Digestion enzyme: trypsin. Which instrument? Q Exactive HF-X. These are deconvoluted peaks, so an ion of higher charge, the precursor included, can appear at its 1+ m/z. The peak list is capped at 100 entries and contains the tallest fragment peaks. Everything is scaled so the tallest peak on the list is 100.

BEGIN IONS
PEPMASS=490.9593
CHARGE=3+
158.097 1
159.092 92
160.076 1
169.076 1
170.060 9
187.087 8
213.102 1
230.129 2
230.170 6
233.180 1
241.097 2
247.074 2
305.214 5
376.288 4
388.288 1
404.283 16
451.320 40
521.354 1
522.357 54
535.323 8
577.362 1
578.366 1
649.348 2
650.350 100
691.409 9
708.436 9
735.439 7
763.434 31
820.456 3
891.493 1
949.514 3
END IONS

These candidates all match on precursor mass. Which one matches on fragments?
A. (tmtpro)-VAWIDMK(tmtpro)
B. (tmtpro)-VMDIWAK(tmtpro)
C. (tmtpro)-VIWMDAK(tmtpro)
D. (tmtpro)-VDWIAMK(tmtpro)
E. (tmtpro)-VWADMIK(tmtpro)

B. Matched b and y ion counts: 2 for A, 8 for B, 4 for C, 2 for D and 2 for E.

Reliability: 0.99
Fragment ions: immonium W 159.092, internal MD 247.074, whole tag 305.214, a_1 376.288, b_1 404.283, y_1 451.320, y_2 522.357, b_2 535.323, b_3 650.350, y_3-NH3 691.409, y_3 708.436, a_4 735.439, b_4 763.434, b_5 949.514